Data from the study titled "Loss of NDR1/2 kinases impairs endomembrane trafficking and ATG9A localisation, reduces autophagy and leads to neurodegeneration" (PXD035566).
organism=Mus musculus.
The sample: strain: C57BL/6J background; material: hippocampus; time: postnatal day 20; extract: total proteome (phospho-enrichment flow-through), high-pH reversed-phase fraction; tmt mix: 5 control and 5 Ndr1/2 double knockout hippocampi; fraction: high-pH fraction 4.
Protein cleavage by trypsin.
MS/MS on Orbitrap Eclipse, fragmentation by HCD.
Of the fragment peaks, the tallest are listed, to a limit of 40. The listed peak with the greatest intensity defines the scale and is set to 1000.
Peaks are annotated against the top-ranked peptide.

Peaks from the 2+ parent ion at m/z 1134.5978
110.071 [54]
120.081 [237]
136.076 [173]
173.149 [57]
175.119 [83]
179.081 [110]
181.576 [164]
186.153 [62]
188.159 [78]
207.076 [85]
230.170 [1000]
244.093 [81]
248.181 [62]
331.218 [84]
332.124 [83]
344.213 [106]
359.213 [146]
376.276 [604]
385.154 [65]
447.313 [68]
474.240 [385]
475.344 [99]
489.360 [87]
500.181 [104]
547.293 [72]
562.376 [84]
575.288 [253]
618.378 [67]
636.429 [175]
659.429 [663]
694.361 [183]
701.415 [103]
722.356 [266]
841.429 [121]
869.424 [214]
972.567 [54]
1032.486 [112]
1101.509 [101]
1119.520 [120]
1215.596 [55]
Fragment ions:
120.081 immonium F
136.076 immonium Y
230.170 tag ion
331.218 a1
359.213 b1
376.276 y1
474.240 b2
475.344 y2
547.293 a3
562.376 y3
575.288 b3
659.429 y4
694.361 a4
722.356 b4
841.429 a5
869.424 b5
1032.486 b6
1101.509 b7-H2O
1119.520 b7
Peptide matches:
* (+229.16)-EDTFFYSLVYDPSVK(+229.16) (confident, 99%)
Modifications: a TMT 6/10/11-plex tag on the N-terminus and a TMT 6/10/11-plex tag on K15
Calculated mass: 2267.1767 Da
Mass error: +1.9 ppm
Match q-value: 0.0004
Organism: Mus musculus
Precursor neutral mass: 2267.181 Da